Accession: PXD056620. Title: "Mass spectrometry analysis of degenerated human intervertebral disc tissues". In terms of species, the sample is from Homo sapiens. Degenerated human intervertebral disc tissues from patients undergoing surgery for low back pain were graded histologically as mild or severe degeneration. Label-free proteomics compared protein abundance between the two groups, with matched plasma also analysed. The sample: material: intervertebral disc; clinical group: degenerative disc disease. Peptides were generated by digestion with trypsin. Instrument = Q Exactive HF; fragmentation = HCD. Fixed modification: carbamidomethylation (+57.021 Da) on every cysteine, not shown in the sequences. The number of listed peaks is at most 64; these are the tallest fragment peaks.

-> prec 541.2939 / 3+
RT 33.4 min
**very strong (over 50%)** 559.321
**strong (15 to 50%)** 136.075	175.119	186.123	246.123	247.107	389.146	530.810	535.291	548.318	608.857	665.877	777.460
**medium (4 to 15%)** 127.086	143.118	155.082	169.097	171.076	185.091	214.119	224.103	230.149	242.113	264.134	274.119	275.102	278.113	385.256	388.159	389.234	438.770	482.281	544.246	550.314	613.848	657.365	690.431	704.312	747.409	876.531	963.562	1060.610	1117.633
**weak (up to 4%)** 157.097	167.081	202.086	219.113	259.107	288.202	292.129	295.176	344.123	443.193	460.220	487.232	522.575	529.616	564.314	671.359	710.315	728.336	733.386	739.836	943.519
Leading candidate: QYNVGPSVSK(+14.02)YPLR
Match probability: 90%
Chemical formula: C74H116N20O21
Precursor mass error: -1.6 ppm
Backbone bonds with an ion: 13 of 13
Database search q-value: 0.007
Protein match: Fibronectin (FN1, P02751)
Location: 1041-1054
Taxon: Homo sapiens
Precursor neutral mass: 1620.860 Da
Residues whose order the peaks leave open: none
Assignments: 175.119 -> y1+, 288.202 -> y2+, 385.256 -> y3+, 548.318 -> y4+, 690.431 -> y5+, 777.460 -> y6+, 389.234 -> y6++, 876.531 -> y7+, 438.770 -> y7++, 963.562 -> y8+, 482.281 -> y8++, 1060.610 -> y9+, 530.810 -> y9++, 1117.633 -> y10+, 559.321 -> y10++, 608.857 -> y11++, 665.877 -> y12++, 747.409 -> y13++, 292.129 -> b2+, 550.314 -> y10-H2O++, 657.365 -> y12-NH3++, 274.119 -> b2-H2O+, 275.102 -> b2-NH3+, 388.159 -> b3-H2O+, 389.146 -> b3-NH3+, 487.232 -> b4-H2O+, 544.246 -> b5-H2O+, 728.336 -> b7-H2O+, 264.134 -> a2+, 535.291 -> parent-H2O+++, 127.086 -> internal GP-CO, 155.082 -> internal GP, 157.097 -> internal VG, 167.081 -> internal PS-H2O, 185.091 -> internal PS, 186.123 -> internal NV-CO, 214.119 -> internal NV, 224.103 -> internal GPS-H2O, 230.149 -> internal SK(+14.02), 242.113 -> internal GPS, 278.113 -> internal YN, 136.075 -> imm(Y)